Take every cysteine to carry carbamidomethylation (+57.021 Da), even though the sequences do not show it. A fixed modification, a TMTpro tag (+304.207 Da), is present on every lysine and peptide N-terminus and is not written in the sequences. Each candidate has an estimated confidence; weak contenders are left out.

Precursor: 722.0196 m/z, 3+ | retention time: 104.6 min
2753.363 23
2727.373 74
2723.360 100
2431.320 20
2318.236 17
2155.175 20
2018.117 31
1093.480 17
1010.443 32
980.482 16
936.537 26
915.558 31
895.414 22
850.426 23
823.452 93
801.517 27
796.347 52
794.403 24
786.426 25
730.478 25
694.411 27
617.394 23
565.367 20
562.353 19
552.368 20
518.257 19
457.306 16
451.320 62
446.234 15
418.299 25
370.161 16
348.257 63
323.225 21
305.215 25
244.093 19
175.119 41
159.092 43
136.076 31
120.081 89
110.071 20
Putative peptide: LFEELAM[+15.9949]DVYDEVDR
Reliability: confident, 99%
Alternatives: nothing close
Elemental formula: C89[13C]7H147N19[15N]2O33S; Monoisotopic mass: 2163.0366 Da; Mass error: +0.2 ppm; Matched intensity: 40%; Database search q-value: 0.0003; Precursor neutral mass: 2163.037 Da
Peak annotations:
175.119	y1+
518.257	y4+
796.347	y6+
895.414	y7+
1010.443	y8+
418.299	b1+
565.367	b2+
694.411	b3+
823.452	b4+
936.537	b5+
1093.480	y9-CH4SO+
120.081	immonium F
136.076	immonium Y
305.215	whole tag

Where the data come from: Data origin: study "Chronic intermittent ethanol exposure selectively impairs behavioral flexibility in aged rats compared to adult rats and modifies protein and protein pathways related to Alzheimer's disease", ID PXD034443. organism=Rattus norvegicus. Experimental condition: material: hippocampus; time: aged (70 weeks old at start); tmt mix: ethanol gavage and water gavage rats; fraction: 15. Digestion protease: trypsin. The spectra were recorded on Q Exactive HF.